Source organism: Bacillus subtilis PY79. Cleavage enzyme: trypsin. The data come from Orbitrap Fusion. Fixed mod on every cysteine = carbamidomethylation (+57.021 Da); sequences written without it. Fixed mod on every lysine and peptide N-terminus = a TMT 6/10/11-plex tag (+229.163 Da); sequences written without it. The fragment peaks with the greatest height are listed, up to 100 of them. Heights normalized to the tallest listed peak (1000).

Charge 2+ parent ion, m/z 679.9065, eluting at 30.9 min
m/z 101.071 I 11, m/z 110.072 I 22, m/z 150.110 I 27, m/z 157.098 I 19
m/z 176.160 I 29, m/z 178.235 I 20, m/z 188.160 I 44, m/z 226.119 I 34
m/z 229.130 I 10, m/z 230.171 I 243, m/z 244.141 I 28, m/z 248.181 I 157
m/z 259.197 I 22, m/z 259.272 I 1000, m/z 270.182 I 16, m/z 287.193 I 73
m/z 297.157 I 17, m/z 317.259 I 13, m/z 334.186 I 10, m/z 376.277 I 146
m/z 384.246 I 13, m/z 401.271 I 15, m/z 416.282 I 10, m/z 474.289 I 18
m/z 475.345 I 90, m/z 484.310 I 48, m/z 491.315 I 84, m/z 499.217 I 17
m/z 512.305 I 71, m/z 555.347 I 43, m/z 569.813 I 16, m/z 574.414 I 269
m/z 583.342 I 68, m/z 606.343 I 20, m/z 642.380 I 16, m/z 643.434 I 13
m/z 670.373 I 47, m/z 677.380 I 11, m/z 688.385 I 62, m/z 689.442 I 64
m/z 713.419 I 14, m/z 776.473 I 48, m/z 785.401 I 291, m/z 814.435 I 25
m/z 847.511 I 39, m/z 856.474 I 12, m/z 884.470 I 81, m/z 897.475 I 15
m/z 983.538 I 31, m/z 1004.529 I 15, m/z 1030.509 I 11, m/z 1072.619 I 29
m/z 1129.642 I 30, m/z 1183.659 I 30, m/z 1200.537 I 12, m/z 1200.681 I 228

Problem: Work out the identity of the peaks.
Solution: 376.277 -> y1 +K | 475.345 -> y2 +V | 574.414 -> y3 +V | 689.442 -> y4 +N[Deamidated] | 776.473 -> y5 +S | 847.511 -> y6 +A | 1072.619 -> y8 +PQ | 287.193 -> b1 +G | 384.246 -> b2 +P | 512.305 -> b3 +Q | 583.342 -> b4 +A | 670.373 -> b5 +S | 785.401 -> b6 +N[Deamidated] | 884.470 -> b7 +V | 983.538 -> b8 +V | 259.197 -> a1 | 484.310 -> a3 | 555.347 -> a4 | 642.380 -> a5 | 856.474 -> a7 | 297.157 -> internal PQA | 499.217 -> internal PQASN[Deamidated] | 101.071 -> imm(Q) | 230.171 -> whole tag

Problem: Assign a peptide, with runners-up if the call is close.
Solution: GPQASN[Deamidated]VVK
Conf.: 99%

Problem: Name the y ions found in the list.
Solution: y1, y2, y3, y4, y5, y6 and y8.